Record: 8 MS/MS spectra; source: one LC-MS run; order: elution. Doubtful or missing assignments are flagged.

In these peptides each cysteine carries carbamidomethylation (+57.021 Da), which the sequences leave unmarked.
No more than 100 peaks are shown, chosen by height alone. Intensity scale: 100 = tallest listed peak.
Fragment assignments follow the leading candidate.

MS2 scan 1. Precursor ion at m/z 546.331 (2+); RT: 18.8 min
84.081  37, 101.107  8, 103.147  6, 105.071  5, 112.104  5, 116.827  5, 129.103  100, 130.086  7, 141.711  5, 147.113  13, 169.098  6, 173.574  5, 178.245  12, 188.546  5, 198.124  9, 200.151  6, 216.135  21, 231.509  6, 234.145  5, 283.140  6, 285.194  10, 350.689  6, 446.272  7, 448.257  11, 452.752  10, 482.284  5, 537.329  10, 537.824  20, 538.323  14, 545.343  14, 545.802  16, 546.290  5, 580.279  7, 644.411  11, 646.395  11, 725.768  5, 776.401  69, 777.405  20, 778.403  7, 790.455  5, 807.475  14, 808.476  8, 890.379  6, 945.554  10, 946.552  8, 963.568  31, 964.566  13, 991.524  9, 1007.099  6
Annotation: 147.113: y1; 446.272: y4; 644.411: y6; 807.475: y7; 963.568: y9; 482.284: y9²⁺; 285.194: b3; 448.257: b4; 646.395: b6; 945.554: b9; 129.103: y1-H2O; 130.086: y1-NH3; 790.455: y7-NH3; 169.098: b2-NH3; 101.107: a1; 537.329: parent-H2O²⁺; 537.824: parent-NH3²⁺; 84.081: immonium K-NH3; 538.323: parent-NH3²⁺+i; 808.476: y7+i; 946.552: b9+i; 964.566: y9+i
Top hit: KGVYVVGNKK
Conf.: very strong
Molecular formula: C50H86N14O13

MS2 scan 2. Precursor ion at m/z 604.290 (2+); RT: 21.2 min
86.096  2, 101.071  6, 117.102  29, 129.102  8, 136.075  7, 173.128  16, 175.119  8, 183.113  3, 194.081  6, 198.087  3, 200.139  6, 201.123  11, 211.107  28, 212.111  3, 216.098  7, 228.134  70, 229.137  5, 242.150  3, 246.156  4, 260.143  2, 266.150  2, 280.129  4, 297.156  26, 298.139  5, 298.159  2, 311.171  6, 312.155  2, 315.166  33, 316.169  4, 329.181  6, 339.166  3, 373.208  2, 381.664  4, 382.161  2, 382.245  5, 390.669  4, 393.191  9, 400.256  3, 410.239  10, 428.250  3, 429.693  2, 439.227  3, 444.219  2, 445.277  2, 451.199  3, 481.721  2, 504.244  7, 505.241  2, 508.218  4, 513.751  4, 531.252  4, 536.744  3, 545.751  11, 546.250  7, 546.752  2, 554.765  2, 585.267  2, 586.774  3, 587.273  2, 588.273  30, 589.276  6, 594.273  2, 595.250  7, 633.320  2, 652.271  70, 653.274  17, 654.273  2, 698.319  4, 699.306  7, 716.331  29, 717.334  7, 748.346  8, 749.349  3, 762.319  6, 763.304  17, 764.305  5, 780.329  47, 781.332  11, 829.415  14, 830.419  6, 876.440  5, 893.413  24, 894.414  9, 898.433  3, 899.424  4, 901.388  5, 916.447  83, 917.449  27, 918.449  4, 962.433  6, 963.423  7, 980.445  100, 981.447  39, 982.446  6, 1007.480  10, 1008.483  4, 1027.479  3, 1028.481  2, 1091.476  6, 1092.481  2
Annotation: 175.119: y1; 246.156: y2; 393.191: y3; 508.218: y4; 595.250: y5; 652.271: y6; 780.329: y7; 390.669: y7²⁺; 893.413: y8; 980.445: y9; 228.134: b2; 315.166: b3; 428.250: b4; 444.219: y4-CH4SO; 531.252: y5-CH4SO; 588.273: y6-CH4SO; 716.331: y7-CH4SO; 762.319: y7-H2O; 763.304: y7-NH3; 381.664: y7-H2O²⁺; 829.415: y8-CH4SO; 916.447: y9-CH4SO; 963.423: y9-NH3; 481.721: y9-H2O²⁺; 1091.476: y10-NH3; 545.751: y10-H2O²⁺; 211.107: b2-NH3; 297.156: b3-H2O; 298.139: b3-NH3; 410.239: b4-H2O; 200.139: a2; 400.256: a4; 173.128: int SL-CO; 183.113: int SL-H2O; 198.087: int QS-H2O; 201.123: int SL; 216.098: int QS; 242.150: int LQ; 311.171: int QSL-H2O; 329.181: int QSL; 86.096: immonium L/I; 101.071: immonium Q; 212.111: b2-NH3+i; 229.137: b2+i; 298.159: b3-H2O+i; 316.169: b3+i; 546.250: y10-H2O²⁺+i; 546.752: y10-H2O²⁺+2i; 589.276: y6-CH4SO+i; 653.274: y6+i; 654.273: y6+2i; 717.334: y7-CH4SO+i; 764.305: y7-NH3+i; 781.332: y7+i; 830.419: y8-CH4SO+i; 894.414: y8+i; 917.449: y9-CH4SO+i; 918.449: y9-CH4SO+2i; 981.447: y9+i; 982.446: y9+2i; 1092.481: y10-NH3+i
Top hit: VQSLQGSDM[Oxidation]AR
Conf.: very strong
Molecular formula: C47H82N16O19S

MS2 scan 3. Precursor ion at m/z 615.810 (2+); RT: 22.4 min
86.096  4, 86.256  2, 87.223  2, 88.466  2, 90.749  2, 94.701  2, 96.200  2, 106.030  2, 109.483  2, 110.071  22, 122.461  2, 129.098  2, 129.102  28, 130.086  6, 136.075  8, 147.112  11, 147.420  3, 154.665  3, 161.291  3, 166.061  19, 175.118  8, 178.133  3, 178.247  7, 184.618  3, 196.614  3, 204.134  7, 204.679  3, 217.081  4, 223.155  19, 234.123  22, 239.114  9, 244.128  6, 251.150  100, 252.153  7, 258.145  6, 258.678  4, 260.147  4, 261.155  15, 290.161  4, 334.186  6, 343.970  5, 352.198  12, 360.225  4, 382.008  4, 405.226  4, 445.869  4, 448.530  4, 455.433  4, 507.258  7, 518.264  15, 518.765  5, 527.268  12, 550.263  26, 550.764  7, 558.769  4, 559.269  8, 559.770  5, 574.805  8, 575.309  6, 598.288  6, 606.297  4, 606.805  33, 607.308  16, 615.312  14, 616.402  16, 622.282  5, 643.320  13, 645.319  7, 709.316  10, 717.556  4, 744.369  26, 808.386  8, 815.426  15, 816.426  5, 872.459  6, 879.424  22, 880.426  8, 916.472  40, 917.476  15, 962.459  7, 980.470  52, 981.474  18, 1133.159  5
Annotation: 147.112: y1; 204.134: y2; 261.155: y3; 360.225: y4; 507.258: y5; 622.282: y6; 709.316: y7; 808.386: y8; 879.424: y9; 980.470: y10; 559.269: y11²⁺; 251.150: b2; 352.198: b3; 129.102: y1-H2O; 130.086: y1-NH3; 244.128: y3-NH3; 645.319: y7-CH4SO; 815.426: y9-CH4SO; 916.472: y10-CH4SO; 962.459: y10-H2O; 527.268: y11-CH4SO²⁺; 550.263: y11-H2O²⁺; 334.186: b3-H2O; 405.226: b4-H2O; 223.155: a2; 606.805: parent-H2O²⁺; 239.114: int HT; 258.145: int AVS; 86.096: immonium L/I; 110.071: immonium H; 252.153: b2+i; 550.764: y11-H2O²⁺+i; 559.770: y11²⁺+i; 607.308: parent-H2O²⁺+i; 816.426: y9-CH4SO+i; 880.426: y9+i; 917.476: y10-CH4SO+i; 981.474: y10+i
Top hit: LHTAVSDM[Oxidation]VGGK
Conf.: very strong
Molecular formula: C51H87N15O18S

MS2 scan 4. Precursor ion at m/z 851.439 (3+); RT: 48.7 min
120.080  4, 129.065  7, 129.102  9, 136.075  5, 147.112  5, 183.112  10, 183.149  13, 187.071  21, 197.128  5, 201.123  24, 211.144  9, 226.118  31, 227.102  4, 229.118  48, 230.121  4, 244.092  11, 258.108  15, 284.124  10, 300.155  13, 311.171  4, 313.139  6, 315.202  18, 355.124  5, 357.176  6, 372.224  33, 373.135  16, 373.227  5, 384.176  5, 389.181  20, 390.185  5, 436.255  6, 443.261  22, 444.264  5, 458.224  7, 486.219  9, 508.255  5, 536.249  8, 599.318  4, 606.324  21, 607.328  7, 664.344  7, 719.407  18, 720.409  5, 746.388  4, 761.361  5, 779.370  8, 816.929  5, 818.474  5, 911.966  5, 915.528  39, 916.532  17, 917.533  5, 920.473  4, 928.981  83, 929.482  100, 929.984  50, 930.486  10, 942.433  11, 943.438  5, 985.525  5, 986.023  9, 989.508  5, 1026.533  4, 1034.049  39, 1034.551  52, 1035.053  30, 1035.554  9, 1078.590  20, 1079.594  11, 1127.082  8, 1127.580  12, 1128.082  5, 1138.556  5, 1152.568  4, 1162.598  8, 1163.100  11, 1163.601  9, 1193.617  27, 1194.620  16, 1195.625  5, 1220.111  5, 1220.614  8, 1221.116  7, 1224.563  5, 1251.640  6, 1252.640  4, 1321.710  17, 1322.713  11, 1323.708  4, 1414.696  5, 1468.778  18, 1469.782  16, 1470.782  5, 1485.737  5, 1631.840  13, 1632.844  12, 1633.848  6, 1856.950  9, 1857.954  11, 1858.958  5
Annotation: 147.112: y1; 315.202: y3; 372.224: y4; 443.261: y5; 606.324: y6; 719.407: y7; 818.474: y8; 915.528: y9; 1078.590: y10; 1193.617: y11; 1321.710: y12; 1468.778: y13; 1631.840: y14; 1856.950: y16; 928.981: y16²⁺; 985.525: y17²⁺; 1034.049: y18²⁺; 1127.082: y20²⁺; 1162.598: y21²⁺; 1220.111: y22²⁺; 229.118: b2; 300.155: b3; 357.176: b4; 486.219: b5; 129.102: y1-H2O; 920.473: y16-NH3²⁺; 201.123: a2; 458.224: a5; 129.065: int AG; 183.149: int PL-CO; 187.071: int DA; 197.128: int PV; 211.144: int PL; 226.118: int PQ; 227.102: int EP; 244.092: int DAG; 258.108: int AGE; 284.124: int GEP; 373.135: int DAGE; 389.181: int PQY; 436.255: int PLPQ; 536.249: int PQYF; 599.318: int PLPQY; 664.344: int PQYFK; 746.388: int PLPQYF; 779.370: int PQYFKD; 120.080: immonium F; 136.075: immonium Y; 230.121: b2+i; 373.227: y4+i; 390.185: int PQY+i; 444.264: y5+i; 607.328: y6+i; 720.409: y7+i; 916.532: y9+i; 917.533: y9+2i; 929.482: y16²⁺+i; 929.984: y16²⁺+2i; 930.486: y16²⁺+3i; 986.023: y17²⁺+i; 1034.551: y18²⁺+i; 1035.053: y18²⁺+2i; 1035.554: y18²⁺+3i; 1079.594: y10+i; 1127.580: y20²⁺+i; 1128.082: y20²⁺+2i; 1163.100: y21²⁺+i; 1163.601: y21²⁺+2i; 1194.620: y11+i; 1195.625: y11+2i; 1220.614: y22²⁺+i; 1221.116: y22²⁺+2i; 1322.713: y12+i; 1323.708: y12+2i; 1469.782: y13+i; 1470.782: y13+2i; 1632.844: y14+i; 1633.848: y14+2i; 1857.954: y16+i; 1858.958: y16+2i
Top hit: LDAGEPLPQYFKDYPVLYAGPAK
Conf.: very strong
Molecular formula: C122H178N26O34

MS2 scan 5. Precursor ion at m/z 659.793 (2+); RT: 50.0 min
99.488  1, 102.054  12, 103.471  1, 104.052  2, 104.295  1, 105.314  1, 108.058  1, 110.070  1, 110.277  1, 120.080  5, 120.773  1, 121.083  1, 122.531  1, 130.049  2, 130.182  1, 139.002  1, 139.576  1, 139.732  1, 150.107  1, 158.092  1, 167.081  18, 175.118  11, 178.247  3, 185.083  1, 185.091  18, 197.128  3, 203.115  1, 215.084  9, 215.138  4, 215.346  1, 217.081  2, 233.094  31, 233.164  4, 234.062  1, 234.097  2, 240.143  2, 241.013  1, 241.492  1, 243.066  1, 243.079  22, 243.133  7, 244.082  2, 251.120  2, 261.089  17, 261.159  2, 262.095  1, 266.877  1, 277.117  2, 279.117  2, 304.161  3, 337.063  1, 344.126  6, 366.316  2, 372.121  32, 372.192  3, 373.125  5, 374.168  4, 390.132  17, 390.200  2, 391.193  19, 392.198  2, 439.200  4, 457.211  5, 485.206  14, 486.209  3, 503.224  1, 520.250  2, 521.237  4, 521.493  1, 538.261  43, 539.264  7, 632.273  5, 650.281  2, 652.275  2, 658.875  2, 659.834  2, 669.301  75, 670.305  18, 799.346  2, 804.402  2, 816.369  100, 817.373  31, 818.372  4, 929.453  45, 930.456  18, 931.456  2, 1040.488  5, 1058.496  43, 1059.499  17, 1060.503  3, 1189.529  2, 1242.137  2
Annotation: 175.118: y1; 304.161: y2; 391.193: y3; 538.261: y4; 669.301: y5; 816.369: y6; 929.453: y7; 1058.496: y8; 1189.529: y9; 261.089: b2; 390.132: b3; 650.281: b5; 158.092: y1-NH3; 374.168: y3-NH3; 520.250: y4-H2O; 521.237: y4-NH3; 652.275: y5-NH3; 799.346: y6-NH3; 1040.488: y8-H2O; 243.079: b2-H2O; 372.121: b3-H2O; 485.206: b4-H2O; 632.273: b5-H2O; 102.054: a1; 233.094: a2; 215.138: int EL-CO; 217.081: int SE; 233.164: int LF-CO; 243.133: int EL; 251.120: int FM-CO; 261.159: int LF; 279.117: int FM; 372.192: int ELF-H2O; 390.200: int ELF; 392.198: int LFM; 539.264: int LFMF; 104.052: immonium M; 120.080: immonium F; 121.083: immonium F+i; 234.097: a2+i; 244.082: b2-H2O+i; 262.095: b2+i; 373.125: b3-H2O+i; 486.209: b4-H2O+i; 670.305: y5+i; 817.373: y6+i; 818.372: y6+2i; 930.456: y7+i; 931.456: y7+2i; 1059.499: y8+i; 1060.503: y8+2i
Top hit: EMELFMFSER
Conf.: very strong
Molecular formula: C58H87N13O18S2

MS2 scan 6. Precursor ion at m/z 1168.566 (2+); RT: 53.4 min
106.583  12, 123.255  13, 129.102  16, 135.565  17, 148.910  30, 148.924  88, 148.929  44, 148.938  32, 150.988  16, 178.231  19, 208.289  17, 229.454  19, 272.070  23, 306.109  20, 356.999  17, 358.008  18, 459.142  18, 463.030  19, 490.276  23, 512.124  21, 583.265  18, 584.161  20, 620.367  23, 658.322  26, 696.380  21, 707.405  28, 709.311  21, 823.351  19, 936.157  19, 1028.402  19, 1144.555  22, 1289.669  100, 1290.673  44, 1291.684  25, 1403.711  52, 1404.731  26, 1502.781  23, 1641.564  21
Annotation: 707.405: y6; 1289.669: y11; 1403.711: y12; 1502.781: y13; 129.102: y1-H2O; 658.322: int PLSM[Oxidation]VN; 1290.673: y11+i; 1291.684: y11+2i
Top hit: GMSNPLSM[Oxidation]VNPQDIESFNVLK
Conf.: weak
Next best: GM[Oxidation]SNPLSMVNPQDIESFNVLK, weak
The peaks do not settle the modification site.

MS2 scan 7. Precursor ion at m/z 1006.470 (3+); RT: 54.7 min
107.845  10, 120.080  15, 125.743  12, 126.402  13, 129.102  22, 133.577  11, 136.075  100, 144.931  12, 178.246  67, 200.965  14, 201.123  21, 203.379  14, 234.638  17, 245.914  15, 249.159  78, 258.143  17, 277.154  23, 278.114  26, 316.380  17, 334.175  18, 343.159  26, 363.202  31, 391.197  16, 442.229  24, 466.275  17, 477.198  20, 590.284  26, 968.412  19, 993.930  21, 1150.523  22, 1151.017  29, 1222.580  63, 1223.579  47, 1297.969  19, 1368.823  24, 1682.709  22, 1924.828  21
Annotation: 1682.709: y14; 1924.828: y16; 1150.523: y19²⁺; 277.154: b2; 334.175: b3; 391.197: b4; 1222.580: b11; 129.102: y1-H2O; 258.143: y2-H2O; 249.159: a2; 363.202: a4; 278.114: int YGG; 343.159: int GGID; 477.198: int DVFD; 120.080: immonium F; 136.075: immonium Y; 1151.017: y19²⁺+i; 1223.579: b11+i
Top hit: IYGGIDVFDIEIDETDPDKFCEAVEK
Conf.: strong
Molecular formula: C134H201N29O48S

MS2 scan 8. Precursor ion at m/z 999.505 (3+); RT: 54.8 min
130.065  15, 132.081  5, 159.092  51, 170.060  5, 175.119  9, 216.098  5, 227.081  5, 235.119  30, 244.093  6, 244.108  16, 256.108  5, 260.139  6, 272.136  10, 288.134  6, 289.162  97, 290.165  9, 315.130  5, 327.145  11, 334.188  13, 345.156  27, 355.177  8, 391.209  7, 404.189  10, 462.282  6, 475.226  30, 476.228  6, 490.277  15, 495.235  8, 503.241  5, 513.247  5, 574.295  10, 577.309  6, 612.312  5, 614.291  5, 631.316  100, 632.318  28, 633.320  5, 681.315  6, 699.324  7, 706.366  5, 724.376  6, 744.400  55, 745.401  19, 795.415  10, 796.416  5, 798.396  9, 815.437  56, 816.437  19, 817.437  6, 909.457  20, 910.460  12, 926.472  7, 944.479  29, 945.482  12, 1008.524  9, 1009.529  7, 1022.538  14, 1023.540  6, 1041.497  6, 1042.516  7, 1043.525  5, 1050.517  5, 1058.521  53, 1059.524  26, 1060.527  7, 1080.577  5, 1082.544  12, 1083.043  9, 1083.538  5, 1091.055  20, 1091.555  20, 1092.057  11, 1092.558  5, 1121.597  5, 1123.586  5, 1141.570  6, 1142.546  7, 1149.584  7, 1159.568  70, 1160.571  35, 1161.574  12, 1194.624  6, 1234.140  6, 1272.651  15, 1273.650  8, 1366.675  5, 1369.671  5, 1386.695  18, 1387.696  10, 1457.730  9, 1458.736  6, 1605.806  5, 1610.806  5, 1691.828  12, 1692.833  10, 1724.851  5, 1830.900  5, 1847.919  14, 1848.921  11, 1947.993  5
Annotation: 175.119: y1; 289.162: y2; 404.189: y3; 475.226: y4; 574.295: y5; 631.316: y6; 744.400: y7; 815.437: y8; 944.479: y9; 1058.521: y10; 1159.568: y11; 1272.651: y12; 1386.695: y13; 1457.730: y14; 1691.828: y16; 1847.919: y18; 1091.055: y21²⁺; 244.108: b2; 345.156: b3; 1050.517: b9; 1149.584: b10; 1610.806: b15; 1724.851: b16; 272.136: y2-NH3; 614.291: y6-NH3; 926.472: y9-H2O; 1041.497: y10-NH3; 1142.546: y11-NH3; 1369.671: y13-NH3; 1830.900: y18-NH3; 327.145: b3-H2O; 699.324: b6-H2O; 798.396: b7-H2O; 216.098: int TN; 235.119: int PH; 244.093: int NE; 260.139: int TW-CO; 288.134: int TW; 315.130: int NEA; 334.188: int VPH; 391.209: int PHVG; 490.277: int PHVGV; 577.309: int PHVGVS; 159.092: immonium W; 290.165: y2+i; 476.228: y4+i; 632.318: y6+i; 633.320: y6+2i; 745.401: y7+i; 816.437: y8+i; 817.437: y8+2i; 945.482: y9+i; 1059.524: y10+i; 1060.527: y10+2i; 1091.555: y21²⁺+i; 1092.057: y21²⁺+2i; 1092.558: y21²⁺+3i; 1160.571: y11+i; 1161.574: y11+2i; 1273.650: y12+i; 1387.696: y13+i; 1458.736: y14+i; 1692.833: y16+i; 1848.921: y18+i
Top hit: WGTWSVVPHVGVSFANLTNEAIGVADNR
Conf.: very strong
Molecular formula: C135H202N38O40

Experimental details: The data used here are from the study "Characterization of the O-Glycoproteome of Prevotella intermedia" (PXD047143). The sample is from Prevotella intermedia ATCC 25611 = DSM 20706. Prevotella intermedia was fractionated into membrane, soluble, detergent-extracted inner membrane and outer membrane vesicle samples to characterise its O-glycoproteome. Some membrane and vesicle samples were partially deglycosylated with trifluoromethanesulfonic acid. Proteins were separated by SDS-PAGE into 12 gel segments, digested and analysed by LC-MS/MS. Cells lysed and fractionated; SDS-PAGE into 12 gel segments, in-gel trypsin digestion; Dionex UHPLC with Orbitrap Fusion Lumos, FAIMS, HCD/CID/ETD/EThcD. The sample: strain: ATCC 25611. Proteins were cut into peptides with trypsin. The mass spectrometer was Orbitrap Fusion Lumos.